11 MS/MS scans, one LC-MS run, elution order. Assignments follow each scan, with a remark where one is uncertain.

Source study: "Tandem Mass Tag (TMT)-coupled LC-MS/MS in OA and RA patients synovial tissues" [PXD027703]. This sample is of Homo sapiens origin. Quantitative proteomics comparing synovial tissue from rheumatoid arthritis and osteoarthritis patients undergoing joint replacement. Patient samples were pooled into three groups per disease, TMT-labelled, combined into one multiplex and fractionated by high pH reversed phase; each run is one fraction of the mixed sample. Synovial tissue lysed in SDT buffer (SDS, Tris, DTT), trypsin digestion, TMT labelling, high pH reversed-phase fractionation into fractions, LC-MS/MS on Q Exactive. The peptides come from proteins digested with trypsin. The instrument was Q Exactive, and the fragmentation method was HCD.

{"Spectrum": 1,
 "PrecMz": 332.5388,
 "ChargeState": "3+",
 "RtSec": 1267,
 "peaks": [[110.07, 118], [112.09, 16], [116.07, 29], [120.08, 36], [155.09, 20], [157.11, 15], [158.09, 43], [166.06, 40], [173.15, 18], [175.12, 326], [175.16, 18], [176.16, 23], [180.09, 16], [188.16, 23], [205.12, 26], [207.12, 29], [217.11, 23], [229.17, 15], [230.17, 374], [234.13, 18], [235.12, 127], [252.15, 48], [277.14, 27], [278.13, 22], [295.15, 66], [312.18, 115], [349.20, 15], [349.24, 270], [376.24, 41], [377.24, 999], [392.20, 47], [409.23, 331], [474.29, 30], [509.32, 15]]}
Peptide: [+229.1629]-LVSGPHR picked at isotope +1
Est. probability: 95%
Taxon: Homo sapiens
Measured neutral mass: 994.595 Da (M+1 peak)
Peak labels: imm H (110.07) | imm R-NH3 (112.09) | y(1)-H2O+ (157.11) | y(1)-NH3+ (158.09) | y(1)+ (175.12) | y(3)++ (205.12) | tag ion (230.17) | y(2)-NH3+ (295.15) | y(2)+ (312.18) | y(3)-NH3+ (392.20) | y(3)+ (409.23)

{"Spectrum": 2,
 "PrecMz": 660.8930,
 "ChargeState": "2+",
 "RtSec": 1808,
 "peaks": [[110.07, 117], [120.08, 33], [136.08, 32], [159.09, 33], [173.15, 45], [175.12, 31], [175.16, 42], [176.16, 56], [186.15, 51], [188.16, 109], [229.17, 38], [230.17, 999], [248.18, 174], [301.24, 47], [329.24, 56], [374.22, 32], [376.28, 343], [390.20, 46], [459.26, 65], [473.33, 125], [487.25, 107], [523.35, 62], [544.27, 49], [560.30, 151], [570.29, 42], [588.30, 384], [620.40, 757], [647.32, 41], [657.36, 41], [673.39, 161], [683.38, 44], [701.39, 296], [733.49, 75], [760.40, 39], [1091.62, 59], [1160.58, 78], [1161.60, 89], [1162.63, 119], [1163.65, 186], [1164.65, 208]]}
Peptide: [+229.1629]-PC[+57.0215]TIPFK[+229.1629]
Est. probability: 98%
Taxon: Homo sapiens
Measured neutral mass: 1319.771 Da
Peak labels: imm F (120.08) | tag ion (230.17) | y(1)+ (376.28) | a(2)+ (459.26) | b(2)+ (487.25) | y(2)+ (523.35) | a(3)+ (560.30) | b(3)-H2O+ (570.29) | b(3)+ (588.30) | y(3)+ (620.40) | a(4)+ (673.39) | b(4)-H2O+ (683.38) | b(4)+ (701.39) | y(4)+ (733.49)

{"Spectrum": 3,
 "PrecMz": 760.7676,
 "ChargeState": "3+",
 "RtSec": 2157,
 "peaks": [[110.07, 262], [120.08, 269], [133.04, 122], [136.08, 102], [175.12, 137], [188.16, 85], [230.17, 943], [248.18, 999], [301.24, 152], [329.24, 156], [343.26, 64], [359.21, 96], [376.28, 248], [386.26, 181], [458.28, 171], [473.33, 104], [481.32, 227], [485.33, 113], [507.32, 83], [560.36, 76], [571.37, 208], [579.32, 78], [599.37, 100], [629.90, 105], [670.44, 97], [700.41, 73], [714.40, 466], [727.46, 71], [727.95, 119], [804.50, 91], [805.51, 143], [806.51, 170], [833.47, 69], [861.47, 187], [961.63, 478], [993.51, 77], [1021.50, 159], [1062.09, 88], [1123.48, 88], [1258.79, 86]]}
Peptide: [+229.1629]-VGVNDFC[+57.0215]PTVPK[+229.1629]MK[+229.1629] picked at isotope +1
Est. probability: 99%
Taxon: Homo sapiens
Measured neutral mass: 2279.281 Da (M+1 peak)
Peak labels: imm F (120.08) | imm C(cam) (133.04) | tag ion (230.17) | a(1)+ (301.24) | b(1)+ (329.24) | y(1)+ (376.28) | b(2)+ (386.26) | y(4)++ (481.32) | b(3)+ (485.33) | y(2)+ (507.32) | b(4)+ (599.37) | y(7)++ (629.90) | b(5)+ (714.40) | a(6)+ (833.47) | b(6)+ (861.47) | y(4)+ (961.63) | a(7)+ (993.51) | b(7)+ (1021.50) | y(7)+ (1258.79)

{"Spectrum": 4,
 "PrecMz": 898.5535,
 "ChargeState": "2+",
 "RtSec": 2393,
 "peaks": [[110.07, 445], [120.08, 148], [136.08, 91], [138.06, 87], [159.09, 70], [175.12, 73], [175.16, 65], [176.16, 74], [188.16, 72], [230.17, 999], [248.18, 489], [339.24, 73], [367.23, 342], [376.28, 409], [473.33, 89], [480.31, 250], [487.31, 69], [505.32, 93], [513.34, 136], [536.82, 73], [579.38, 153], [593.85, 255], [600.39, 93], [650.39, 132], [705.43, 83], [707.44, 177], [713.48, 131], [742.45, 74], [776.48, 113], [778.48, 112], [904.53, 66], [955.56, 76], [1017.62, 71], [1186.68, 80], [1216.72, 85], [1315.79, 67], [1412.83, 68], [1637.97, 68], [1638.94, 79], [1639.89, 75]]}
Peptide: [+229.1629]-HLVQALQASLEK[+229.1629] picked at isotope +1
Est. probability: 99%
Taxon: Homo sapiens
Measured neutral mass: 1795.092 Da (M+1 peak)
Peak labels: imm H (110.07) | tag ion (230.17) | a(1)+ (339.24) | b(1)+ (367.23) | y(1)+ (376.28) | b(2)+ (480.31) | y(2)-H2O+ (487.31) | y(2)+ (505.32) | b(8)-H2O++ (536.82) | b(3)+ (579.38) | y(3)-H2O+ (600.39) | y(4)+ (705.43) | b(4)+ (707.44) | y(5)+ (776.48) | b(5)+ (778.48) | y(6)+ (904.53) | y(7)+ (1017.62) | y(9)+ (1216.72) | y(10)+ (1315.79)

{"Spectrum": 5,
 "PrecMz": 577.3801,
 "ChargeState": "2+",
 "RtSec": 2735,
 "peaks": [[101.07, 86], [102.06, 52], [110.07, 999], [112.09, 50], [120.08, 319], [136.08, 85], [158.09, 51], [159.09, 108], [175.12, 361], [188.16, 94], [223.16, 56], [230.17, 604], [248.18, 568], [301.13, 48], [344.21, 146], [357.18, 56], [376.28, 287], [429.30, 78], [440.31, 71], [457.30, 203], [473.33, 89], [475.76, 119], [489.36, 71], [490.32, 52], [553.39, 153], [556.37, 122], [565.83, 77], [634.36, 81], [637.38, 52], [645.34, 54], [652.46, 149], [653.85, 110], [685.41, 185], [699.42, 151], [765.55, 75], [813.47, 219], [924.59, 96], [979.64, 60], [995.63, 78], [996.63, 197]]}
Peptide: [+229.1629]-PLLVLVDR
Est. probability: 75%
Measured neutral mass: 1152.746 Da
Peak labels: imm R-NH3 (112.09) | y(1)-NH3+ (158.09) | y(1)+ (175.12) | tag ion (230.17) | b(2)+ (440.31) | b(3)+ (553.39) | b(4)+ (652.46) | b(5)+ (765.55) | b(7)+ (979.64)

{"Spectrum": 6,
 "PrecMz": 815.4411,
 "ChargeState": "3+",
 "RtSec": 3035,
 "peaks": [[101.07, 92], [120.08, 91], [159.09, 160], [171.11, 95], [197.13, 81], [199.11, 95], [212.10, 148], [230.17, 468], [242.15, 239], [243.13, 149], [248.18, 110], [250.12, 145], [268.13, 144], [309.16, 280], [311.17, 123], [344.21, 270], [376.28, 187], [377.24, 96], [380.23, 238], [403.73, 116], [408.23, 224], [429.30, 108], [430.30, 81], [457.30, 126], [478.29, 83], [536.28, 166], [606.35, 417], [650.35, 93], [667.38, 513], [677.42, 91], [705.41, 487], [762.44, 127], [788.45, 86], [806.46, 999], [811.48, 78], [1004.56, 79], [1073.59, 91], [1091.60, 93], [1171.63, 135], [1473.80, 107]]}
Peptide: [+229.1629]-FTQVTPTSLSAQWTPPNVQL
Est. probability: 90%
Taxon: Homo sapiens
Measured neutral mass: 2443.301 Da
Peak labels: imm Q (101.07) | imm F (120.08) | imm W (159.09) | TP-CO internal (171.11) | TP internal (199.11) | PN internal (212.10) | tag ion (230.17) | y(2)-H2O+ (242.15) | y(2)-NH3+ (243.13) | PPN internal (309.16) | PNV internal (311.17) | b(1)+ (377.24) | PPNV internal (408.23) | b(2)+ (478.29) | PPNVQ internal (536.28) | b(3)+ (606.35) | y(6)-NH3+ (650.35) | y(6)+ (667.38) | a(4)+ (677.42) | b(4)+ (705.41) | b(5)-H2O+ (788.45) | b(5)+ (806.46) | b(7)+ (1004.56) | b(8)-H2O+ (1073.59) | b(8)+ (1091.60)

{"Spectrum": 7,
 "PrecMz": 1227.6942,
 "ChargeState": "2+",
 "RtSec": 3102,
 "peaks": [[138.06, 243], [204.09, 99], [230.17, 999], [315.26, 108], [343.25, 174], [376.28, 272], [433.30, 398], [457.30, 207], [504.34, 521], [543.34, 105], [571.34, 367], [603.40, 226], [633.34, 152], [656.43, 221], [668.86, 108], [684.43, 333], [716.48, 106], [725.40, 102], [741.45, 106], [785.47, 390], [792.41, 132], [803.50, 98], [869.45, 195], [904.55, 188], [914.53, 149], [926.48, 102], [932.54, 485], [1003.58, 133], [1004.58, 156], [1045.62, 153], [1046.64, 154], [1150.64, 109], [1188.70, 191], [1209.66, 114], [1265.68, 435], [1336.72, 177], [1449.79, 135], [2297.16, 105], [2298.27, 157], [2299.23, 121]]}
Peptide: [+229.1629]-SK[+229.1629]EEAFDAIC[+57.0215]QLVAGK[+229.1629] picked at isotope +1
Est. probability: 99%
Taxon: Homo sapiens
Measured neutral mass: 2453.374 Da (M+1 peak)
Peak labels: tag ion (230.17) | y(1)+ (376.28) | y(2)+ (433.30) | y(3)+ (504.34) | y(4)+ (603.40) | b(8)++ (668.86) | y(5)+ (716.48) | b(9)++ (725.40) | b(3)+ (803.50) | b(11)++ (869.45) | a(4)+ (904.55) | b(4)-H2O+ (914.53) | b(4)+ (932.54) | b(5)+ (1003.58) | y(7)+ (1004.58) | b(6)+ (1150.64) | y(9)+ (1188.70) | b(7)+ (1265.68) | b(8)+ (1336.72) | b(9)+ (1449.79)

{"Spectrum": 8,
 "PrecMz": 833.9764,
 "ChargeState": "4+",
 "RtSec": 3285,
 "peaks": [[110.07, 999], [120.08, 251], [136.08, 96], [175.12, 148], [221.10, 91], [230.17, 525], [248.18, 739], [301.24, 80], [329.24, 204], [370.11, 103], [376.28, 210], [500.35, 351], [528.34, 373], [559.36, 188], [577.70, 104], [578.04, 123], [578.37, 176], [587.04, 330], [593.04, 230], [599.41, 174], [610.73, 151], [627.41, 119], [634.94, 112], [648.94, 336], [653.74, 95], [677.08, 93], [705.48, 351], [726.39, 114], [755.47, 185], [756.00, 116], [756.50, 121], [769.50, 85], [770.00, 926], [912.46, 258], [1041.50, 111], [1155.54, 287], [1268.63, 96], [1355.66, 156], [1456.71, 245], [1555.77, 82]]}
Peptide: [+229.1629]-VVTLK[+229.1629]PTVLEHTVTSLNEGEQYLFR picked at isotope +1
Est. probability: 99%
Taxon: Homo sapiens
Measured neutral mass: 3331.876 Da (M+1 peak)
Peak labels: imm H (110.07) | imm F (120.08) | imm Y (136.08) | y(1)+ (175.12) | tag ion (230.17) | a(1)+ (301.24) | b(1)+ (329.24) | b(5)++ (500.35) | b(11)+++ (559.36) | b(12)+++ (593.04) | b(7)++ (599.41) | b(8)++ (648.94) | b(9)++ (705.48) | y(5)+ (726.39) | b(10)++ (770.00) | y(7)+ (912.46) | y(8)+ (1041.50) | y(9)+ (1155.54) | y(10)+ (1268.63) | y(11)+ (1355.66) | y(12)+ (1456.71) | y(13)+ (1555.77)

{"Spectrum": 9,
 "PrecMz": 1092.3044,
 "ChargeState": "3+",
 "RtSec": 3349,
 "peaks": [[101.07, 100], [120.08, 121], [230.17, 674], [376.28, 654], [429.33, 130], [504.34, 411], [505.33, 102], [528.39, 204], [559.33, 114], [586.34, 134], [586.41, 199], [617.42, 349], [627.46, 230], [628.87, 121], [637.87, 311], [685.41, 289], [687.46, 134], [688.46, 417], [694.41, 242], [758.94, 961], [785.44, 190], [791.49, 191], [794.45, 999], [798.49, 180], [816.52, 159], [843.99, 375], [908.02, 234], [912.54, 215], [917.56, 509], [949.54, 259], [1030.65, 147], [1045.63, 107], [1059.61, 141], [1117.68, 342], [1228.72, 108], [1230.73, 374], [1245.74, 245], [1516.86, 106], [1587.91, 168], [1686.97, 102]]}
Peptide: [+229.1629]-TK[+229.1629]EEVAGTLEAVQTIQ[+0.9840]SITQALQK[+229.1629]
Est. probability: 50%
Other contenders: [+229.1629]-TK[+229.1629]EEVAGTLEAVQ[+0.9840]TIQSITQALQK[+229.1629] (35%)
Taxon: Homo sapiens
Measured neutral mass: 3273.891 Da
Peak labels (top candidate): imm Q (101.07) | tag ion (230.17) | y(1)+ (376.28) | y(2)+ (504.34) | y(3)+ (617.42) | b(8)-H2O++ (628.87) | b(8)++ (637.87) | b(9)-H2O++ (685.41) | y(4)+ (688.46) | b(9)++ (694.41) | b(10)++ (758.94) | b(11)++ (794.45) | y(5)+ (816.52) | b(12)++ (843.99) | b(13)++ (908.02) | y(6)+ (917.56) | b(14)-H2O++ (949.54) | y(7)+ (1030.65) | b(5)+ (1045.63) | y(8)+ (1117.68) | y(9)-H2O+ (1228.72) | b(10)+ (1516.86) | b(11)+ (1587.91) | b(12)+ (1686.97)

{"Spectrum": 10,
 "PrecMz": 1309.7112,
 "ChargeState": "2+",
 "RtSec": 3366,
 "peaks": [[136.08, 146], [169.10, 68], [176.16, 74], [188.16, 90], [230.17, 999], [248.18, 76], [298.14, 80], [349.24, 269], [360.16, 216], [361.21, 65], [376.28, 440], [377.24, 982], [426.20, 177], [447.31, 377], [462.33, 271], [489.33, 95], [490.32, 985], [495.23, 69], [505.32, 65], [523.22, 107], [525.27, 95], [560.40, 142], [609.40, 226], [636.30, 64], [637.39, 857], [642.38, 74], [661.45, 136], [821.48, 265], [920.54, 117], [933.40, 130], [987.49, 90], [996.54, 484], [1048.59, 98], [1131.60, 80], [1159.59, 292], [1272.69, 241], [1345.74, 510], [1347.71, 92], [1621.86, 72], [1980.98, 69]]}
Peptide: [+229.1629]-FIFPFDYLPAEQVC[+57.0215]TIAK[+229.1629] picked at isotope +1
Est. probability: 99%
Taxon: Homo sapiens
Measured neutral mass: 2617.408 Da (M+1 peak)
Peak labels: imm Y (136.08) | PA internal (169.10) | tag ion (230.17) | PAE internal (298.14) | a(1)+ (349.24) | PFD internal (360.16) | y(1)+ (376.28) | b(1)+ (377.24) | PAEQ internal (426.20) | y(2)+ (447.31) | a(2)+ (462.33) | b(2)+ (490.32) | PFDY internal (523.22) | PAEQV internal (525.27) | y(3)+ (560.40) | a(3)+ (609.40) | b(3)+ (637.39) | y(4)+ (661.45) | y(5)+ (821.48) | y(6)+ (920.54) | b(6)+ (996.54) | b(8)+ (1272.69) | y(10)+ (1345.74)

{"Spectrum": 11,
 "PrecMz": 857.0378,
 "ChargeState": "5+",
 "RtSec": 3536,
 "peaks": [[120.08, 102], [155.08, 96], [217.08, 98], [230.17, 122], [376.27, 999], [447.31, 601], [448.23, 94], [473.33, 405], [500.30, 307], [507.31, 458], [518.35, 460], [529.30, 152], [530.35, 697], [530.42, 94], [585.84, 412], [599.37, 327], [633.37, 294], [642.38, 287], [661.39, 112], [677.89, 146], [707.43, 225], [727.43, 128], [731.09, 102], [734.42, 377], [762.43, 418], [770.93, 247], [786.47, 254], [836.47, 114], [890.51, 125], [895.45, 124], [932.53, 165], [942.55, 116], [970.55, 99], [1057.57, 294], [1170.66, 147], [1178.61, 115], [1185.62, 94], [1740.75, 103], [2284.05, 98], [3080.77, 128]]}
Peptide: [+229.1629]-VGNVQELSELSEQVLETLHDAMHETLC[+57.0215]PGVTDAAK[+229.1629] picked at isotope +2
Est. probability: 45%
Other contenders: [+229.1629]-VGNVQELSELSEQ[+0.9840]VLETLHDAMHETLC[+57.0215]PGVTDAAK[+229.1629] picked at isotope +1 (30%); [+229.1629]-VGNVQ[+0.9840]ELSELSEQVLETLHDAMHETLC[+57.0215]PGVTDAAK[+229.1629] picked at isotope +1 (10%)
Taxon: Homo sapiens
Measured neutral mass: 4280.153 Da (M+2 peak)
Peak labels (top candidate): tag ion (230.17) | y(1)+ (376.27) | y(2)+ (447.31) | b(3)+ (500.30) | y(3)+ (518.35) | b(4)+ (599.37) | y(4)+ (633.37) | b(5)+ (727.43) | y(5)+ (734.42) | y(7)+ (890.51) | b(9)+ (1185.62)